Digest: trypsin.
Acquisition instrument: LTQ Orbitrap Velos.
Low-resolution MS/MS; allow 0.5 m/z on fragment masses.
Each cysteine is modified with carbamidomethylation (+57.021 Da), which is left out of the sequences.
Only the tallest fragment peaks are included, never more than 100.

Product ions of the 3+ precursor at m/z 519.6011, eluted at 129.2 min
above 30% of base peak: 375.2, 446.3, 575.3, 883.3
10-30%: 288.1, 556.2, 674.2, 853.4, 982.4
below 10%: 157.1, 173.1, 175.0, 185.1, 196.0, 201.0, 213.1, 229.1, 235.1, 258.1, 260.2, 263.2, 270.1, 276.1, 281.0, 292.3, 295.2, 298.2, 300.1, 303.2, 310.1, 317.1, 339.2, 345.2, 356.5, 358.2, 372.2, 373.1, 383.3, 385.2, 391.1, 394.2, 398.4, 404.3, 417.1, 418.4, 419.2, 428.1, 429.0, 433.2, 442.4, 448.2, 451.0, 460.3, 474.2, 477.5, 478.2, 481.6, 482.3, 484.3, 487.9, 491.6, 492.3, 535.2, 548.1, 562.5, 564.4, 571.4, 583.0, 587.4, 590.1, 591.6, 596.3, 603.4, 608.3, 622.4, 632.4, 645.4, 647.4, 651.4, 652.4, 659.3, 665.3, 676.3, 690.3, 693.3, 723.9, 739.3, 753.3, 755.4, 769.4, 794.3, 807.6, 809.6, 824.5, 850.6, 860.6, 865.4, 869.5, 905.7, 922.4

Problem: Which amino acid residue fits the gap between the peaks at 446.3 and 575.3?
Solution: Between the peaks lies a gap of 129.0, matching glutamate (E), for which the residue mass is 129.0.

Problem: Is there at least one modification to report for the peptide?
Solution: No, none.

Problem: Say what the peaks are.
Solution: {"y1": 175.0, "y2": 288.1, "y3": 375.2, "y4": 446.3, "y5": 575.3, "y6": 674.2, "b3": 300.1, "b8": 883.3, "b9": 982.4, "b10 2+": 556.2, "y1-H2O": 157.1, "y7-H2O": 769.4, "b8-H2O": 865.4}

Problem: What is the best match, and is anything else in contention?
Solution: ADIHDMSLVEASLR
Reliability: high, 99%
Competing matches: nothing close